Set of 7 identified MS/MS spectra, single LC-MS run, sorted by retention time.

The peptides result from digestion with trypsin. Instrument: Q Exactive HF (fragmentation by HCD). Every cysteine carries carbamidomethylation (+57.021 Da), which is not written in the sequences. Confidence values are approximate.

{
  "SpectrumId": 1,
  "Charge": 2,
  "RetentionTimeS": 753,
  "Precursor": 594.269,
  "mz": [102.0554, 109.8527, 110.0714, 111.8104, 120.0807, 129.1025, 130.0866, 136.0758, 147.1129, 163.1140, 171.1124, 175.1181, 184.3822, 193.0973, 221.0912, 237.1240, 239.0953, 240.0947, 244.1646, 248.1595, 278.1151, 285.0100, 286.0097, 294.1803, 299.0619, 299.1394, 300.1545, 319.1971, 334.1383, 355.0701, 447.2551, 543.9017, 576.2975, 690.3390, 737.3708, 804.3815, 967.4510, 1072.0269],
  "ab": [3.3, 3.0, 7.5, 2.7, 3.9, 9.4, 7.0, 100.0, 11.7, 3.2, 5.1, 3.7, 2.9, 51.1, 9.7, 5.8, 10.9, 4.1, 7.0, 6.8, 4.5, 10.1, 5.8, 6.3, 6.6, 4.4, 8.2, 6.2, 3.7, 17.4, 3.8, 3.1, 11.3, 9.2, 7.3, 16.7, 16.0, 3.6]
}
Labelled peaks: 147.1129: y1 +K; 248.1595: y2 +T; 319.1971: y3 +A; 447.2551: y4 +Q; 576.2975: y5 +E; 690.3390: y6 +N; 804.3815: y7 +N; 967.4510: y8 +Y; 221.0912: b2 +GY; 129.1025: y1-18; 130.0866: y1-17; 193.0973: a2; 278.1151: internal YN; 102.0554: Imm-E; 136.0758: Imm-Y
Proposed sequence: GYYNNEQATK (very high, 99%)
Intensity explained: 66%; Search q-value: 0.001

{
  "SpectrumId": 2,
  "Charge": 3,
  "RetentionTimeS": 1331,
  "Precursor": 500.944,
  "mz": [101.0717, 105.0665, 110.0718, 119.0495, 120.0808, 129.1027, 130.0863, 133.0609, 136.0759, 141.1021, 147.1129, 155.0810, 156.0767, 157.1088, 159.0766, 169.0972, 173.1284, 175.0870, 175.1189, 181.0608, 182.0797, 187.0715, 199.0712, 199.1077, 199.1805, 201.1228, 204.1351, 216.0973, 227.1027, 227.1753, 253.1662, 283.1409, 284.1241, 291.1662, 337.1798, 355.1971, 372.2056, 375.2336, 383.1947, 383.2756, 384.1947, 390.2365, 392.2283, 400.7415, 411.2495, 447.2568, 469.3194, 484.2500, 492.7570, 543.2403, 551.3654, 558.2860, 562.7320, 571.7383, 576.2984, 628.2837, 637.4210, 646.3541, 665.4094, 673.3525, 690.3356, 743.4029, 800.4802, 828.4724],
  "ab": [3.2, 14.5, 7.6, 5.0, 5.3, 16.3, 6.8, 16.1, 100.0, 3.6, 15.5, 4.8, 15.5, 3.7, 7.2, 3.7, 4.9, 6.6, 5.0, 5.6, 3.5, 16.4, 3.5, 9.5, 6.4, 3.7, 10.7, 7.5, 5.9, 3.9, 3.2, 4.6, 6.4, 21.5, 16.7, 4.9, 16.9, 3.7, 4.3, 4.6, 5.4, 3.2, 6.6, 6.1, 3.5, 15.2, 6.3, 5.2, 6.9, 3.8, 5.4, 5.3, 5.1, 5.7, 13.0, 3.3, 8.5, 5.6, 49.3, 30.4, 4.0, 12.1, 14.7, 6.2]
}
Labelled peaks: 147.1129: y1 +K; 204.1351: y2 +G; 291.1662: y3 +S; 390.2365: y4 +V; 447.2568: y5 +G; 576.2984: y6 +E; 673.3525: y7 +P; 337.1798: y7(2+); 227.1753: b2 +IL; 383.2756: b3 +R; 551.3654: b5 +PA; 665.4094: b6 +N; 828.4724: b7 +Y; 129.1027: y1-18; 130.0863: y1-17; 558.2860: y6-18; 199.1805: a2; 800.4802: a7; 141.1021: internal PA-28; 159.0766: internal EG-28; 169.0972: internal PA; 187.0715: internal EG; 199.1077: internal PE-28; 227.1027: internal PE; 283.1409: internal PAN; 284.1241: internal PEG; 383.1947: internal PEGV; 136.0759: Imm-Y
Proposed sequence: ILRPANYPEGVSGK (very high, 99%)
Intensity explained: 64%; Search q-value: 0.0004

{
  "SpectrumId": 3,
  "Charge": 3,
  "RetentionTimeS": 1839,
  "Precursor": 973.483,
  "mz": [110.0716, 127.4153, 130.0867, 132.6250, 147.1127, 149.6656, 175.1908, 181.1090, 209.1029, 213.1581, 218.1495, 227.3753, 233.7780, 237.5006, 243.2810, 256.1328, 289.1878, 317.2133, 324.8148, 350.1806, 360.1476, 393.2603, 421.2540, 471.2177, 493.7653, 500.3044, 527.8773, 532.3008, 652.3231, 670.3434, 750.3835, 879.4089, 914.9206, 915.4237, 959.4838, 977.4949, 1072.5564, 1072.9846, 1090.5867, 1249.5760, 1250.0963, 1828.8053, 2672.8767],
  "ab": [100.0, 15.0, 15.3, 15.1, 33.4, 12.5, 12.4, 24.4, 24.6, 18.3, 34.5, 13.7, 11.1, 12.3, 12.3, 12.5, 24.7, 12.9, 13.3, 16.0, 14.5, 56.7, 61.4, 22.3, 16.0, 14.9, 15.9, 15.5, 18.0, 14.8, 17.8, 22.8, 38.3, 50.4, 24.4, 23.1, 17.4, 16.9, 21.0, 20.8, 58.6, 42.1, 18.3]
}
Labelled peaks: 147.1127: y1 +K; 218.1495: y2 +A; 289.1878: y3 +A; 532.3008: y6 +GSV; 750.3835: y8 +SM; 493.7653: y10(2+) +HV; 914.9206: y18(2+); 1249.5760: y25(2+); 213.1581: b2 +VL; 421.2540: b4 +AH; 977.4949: b10; 1090.5867: b11 +I; 130.0867: y1-17; 500.3044: b5-18; 959.4838: b10-18; 393.2603: a4; 181.1090: internal AH-28; 209.1029: internal AH; 471.2177: internal PTSAN; 110.0716: Imm-H; 915.4237: y18(2+) 13C
Proposed sequence: VLAHPASVDSIPTSANQEDHVSMGSVAAK (high, 90%)
Intensity explained: 62%; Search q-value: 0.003

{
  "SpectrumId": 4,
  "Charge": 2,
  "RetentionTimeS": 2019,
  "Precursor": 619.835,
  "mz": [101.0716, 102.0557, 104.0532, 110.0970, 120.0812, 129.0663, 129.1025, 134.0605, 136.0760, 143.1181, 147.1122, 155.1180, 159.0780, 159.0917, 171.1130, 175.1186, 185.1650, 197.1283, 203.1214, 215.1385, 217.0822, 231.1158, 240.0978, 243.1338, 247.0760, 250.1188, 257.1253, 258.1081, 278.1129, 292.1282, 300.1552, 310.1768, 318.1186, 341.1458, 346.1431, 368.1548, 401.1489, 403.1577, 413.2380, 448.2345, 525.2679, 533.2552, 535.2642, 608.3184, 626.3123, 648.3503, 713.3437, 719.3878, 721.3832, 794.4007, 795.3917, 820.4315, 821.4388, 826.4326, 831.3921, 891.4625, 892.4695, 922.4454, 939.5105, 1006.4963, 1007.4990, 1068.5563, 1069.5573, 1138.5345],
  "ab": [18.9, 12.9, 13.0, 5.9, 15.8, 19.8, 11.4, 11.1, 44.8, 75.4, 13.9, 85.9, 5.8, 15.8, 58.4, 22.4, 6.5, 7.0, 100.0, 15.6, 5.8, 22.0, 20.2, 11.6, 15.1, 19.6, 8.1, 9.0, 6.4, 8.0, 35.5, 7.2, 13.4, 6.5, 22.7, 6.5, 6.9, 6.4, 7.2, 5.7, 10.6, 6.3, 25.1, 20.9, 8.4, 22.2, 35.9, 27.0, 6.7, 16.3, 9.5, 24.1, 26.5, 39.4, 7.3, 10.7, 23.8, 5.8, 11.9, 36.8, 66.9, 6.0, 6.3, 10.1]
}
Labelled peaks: 147.1122: y1 +K; 310.1768: y2 +Y; 525.2679: y5 +GGT; 626.3123: y6 +T; 713.3437: y7 +S; 826.4326: y8 +I; 939.5105: y9 +I; 1068.5563: y10 +E; 171.1130: b2 +GI; 300.1552: b3 +E; 413.2380: b4 +I; 129.1025: y1-18; 143.1181: a2; 102.0557: Imm-E; 136.0760: Imm-Y; 1069.5573: y10 13C
Proposed sequence: GIEIISTGGTYK (very high, 99%)
Intensity explained: 30%; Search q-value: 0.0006

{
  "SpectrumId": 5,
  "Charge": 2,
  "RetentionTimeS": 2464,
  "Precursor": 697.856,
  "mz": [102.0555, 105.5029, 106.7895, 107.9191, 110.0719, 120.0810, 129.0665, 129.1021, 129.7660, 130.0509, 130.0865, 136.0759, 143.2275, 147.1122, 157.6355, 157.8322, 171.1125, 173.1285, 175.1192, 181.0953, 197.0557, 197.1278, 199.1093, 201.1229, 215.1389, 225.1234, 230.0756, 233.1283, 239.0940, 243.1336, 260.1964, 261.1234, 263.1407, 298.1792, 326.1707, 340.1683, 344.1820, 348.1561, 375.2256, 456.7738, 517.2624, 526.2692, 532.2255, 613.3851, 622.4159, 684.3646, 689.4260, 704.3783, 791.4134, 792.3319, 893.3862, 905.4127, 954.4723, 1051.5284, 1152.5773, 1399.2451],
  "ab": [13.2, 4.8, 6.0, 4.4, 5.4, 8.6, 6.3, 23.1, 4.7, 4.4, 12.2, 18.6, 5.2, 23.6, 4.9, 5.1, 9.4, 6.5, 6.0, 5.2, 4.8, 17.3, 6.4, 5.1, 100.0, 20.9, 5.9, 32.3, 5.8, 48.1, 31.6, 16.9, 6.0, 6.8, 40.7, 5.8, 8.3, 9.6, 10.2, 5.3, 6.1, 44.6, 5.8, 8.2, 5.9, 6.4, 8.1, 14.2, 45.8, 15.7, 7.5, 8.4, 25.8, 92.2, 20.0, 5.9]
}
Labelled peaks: 147.1122: y1 +K; 260.1964: y2 +I; 375.2256: y3 +D; 704.3783: y6 +SLE; 791.4134: y7 +S; 954.4723: y8 +Y; 1051.5284: y9 +P; 526.2692: y9(2+); 1152.5773: y10 +T; 243.1336: b2 +EI; 344.1820: b3 +T; 129.1021: y1-18; 130.0865: y1-17; 517.2624: y9-18(2+); 225.1234: b2-18; 326.1707: b3-18; 102.0555: a1; 215.1389: a2; 171.1125: internal TP-28; 173.1285: internal SL-28; 181.0953: internal TP-18; 199.1093: internal TP; 201.1229: internal SL; 233.1283: internal PY-28; 261.1234: internal PY; 348.1561: internal PYS; 136.0759: Imm-Y
Proposed sequence: EITPYSSLEDIK (very high, 99%)
Intensity explained: 78%; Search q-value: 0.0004

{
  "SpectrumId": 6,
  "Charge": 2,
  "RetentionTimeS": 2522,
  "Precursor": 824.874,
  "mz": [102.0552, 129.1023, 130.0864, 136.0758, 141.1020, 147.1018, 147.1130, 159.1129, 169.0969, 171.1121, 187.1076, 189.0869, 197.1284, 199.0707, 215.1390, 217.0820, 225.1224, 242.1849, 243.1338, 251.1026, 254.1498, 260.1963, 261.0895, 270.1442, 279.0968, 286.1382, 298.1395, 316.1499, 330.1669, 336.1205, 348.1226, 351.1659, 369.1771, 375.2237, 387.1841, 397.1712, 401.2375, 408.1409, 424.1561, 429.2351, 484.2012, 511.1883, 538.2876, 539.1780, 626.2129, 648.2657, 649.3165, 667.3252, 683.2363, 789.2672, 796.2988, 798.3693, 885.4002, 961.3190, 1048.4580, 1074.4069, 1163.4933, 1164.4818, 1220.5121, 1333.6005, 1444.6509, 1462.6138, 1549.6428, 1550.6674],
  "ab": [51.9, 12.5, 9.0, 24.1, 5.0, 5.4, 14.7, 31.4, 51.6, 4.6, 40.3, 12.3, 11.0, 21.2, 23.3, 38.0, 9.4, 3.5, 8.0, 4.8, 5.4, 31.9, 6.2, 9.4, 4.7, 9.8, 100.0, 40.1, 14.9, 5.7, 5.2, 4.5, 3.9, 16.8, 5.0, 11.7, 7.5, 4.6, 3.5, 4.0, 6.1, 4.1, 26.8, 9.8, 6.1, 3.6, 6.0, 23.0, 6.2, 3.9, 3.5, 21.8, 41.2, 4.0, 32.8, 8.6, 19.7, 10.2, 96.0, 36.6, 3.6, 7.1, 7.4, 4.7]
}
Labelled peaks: 147.1130: y1 +K; 260.1963: y2 +L; 375.2237: y3 +D; 538.2876: y4 +Y; 667.3252: y5 +E; 798.3693: y6 +M; 885.4002: y7 +S; 1048.4580: y8 +Y; 1163.4933: y9 +D; 1220.5121: y10 +G; 1333.6005: y11 +L; 187.1076: b2 +VS; 316.1499: b3 +E; 429.2351: b4 +L; 129.1023: y1-18; 130.0864: y1-17; 242.1849: y2-18; 649.3165: y5-18; 169.0969: b2-18; 298.1395: b3-18; 159.1129: a2; 401.2375: a4; 171.1121: internal LG; 189.0869: internal SE-28; 199.0707: internal SE-18; 215.1390: internal EL-28; 217.0820: internal SE; 225.1224: internal EL-18; 243.1338: internal EL; 251.1026: internal YS; 261.0895: internal ME; 279.0968: internal DY; 286.1382: internal LGD; 330.1669: internal SEL; 336.1205: internal GDY; 348.1226: internal SME; 387.1841: internal SELG; 408.1409: internal EYD; 424.1561: internal MEY; 511.1883: internal YSME; 539.1780: internal MEYD; 102.0552: Imm-E; 136.0758: Imm-Y
Proposed sequence: VSELGDYSMEYDLK (very high, 99%)
Intensity explained: 88%; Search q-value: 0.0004

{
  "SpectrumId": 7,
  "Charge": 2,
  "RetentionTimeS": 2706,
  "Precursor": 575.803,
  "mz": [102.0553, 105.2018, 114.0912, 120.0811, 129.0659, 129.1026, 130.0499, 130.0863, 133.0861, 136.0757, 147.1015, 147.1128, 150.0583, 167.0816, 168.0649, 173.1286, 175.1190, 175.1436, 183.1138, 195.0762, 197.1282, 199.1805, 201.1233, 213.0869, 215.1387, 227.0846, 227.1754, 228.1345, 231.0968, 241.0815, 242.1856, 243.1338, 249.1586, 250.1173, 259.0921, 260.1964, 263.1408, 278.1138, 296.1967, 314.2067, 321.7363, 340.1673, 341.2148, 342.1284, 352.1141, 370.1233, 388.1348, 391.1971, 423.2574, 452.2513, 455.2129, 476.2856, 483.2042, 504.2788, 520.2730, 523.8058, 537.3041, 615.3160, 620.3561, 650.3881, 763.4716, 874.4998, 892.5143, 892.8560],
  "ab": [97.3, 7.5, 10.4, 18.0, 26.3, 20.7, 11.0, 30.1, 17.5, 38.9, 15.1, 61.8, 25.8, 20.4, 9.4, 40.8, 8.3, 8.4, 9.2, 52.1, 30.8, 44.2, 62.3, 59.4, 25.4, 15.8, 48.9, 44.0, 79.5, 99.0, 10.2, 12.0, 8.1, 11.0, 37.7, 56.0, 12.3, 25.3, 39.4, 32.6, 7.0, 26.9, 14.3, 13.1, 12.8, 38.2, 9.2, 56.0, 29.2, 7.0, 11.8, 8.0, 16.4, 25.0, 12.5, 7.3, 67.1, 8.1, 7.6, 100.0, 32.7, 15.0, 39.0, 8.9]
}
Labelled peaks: 147.1128: y1 +K; 260.1964: y2 +L; 423.2574: y3 +Y; 537.3041: y4 +N; 650.3881: y5 +L; 763.4716: y6 +I; 892.5143: y7 +E; 259.0921: b2 +EE; 388.1348: b3 +E; 129.1026: y1-18; 130.0863: y1-17; 242.1856: y2-18; 520.2730: y4-17; 874.4998: y7-18; 241.0815: b2-18; 370.1233: b3-18; 483.2042: b4-18; 102.0553: a1; 231.0968: a2; 199.1805: internal IL-28; 215.1387: internal EI-28; 227.1754: internal IL; 228.1345: internal LN; 243.1338: internal EI; 250.1173: internal NY-28; 278.1138: internal NY; 391.1971: internal LNY; 504.2788: internal ILNY; 136.0757: Imm-Y
Proposed sequence: EEEILNYLK (very high, 99%)
Intensity explained: 64%; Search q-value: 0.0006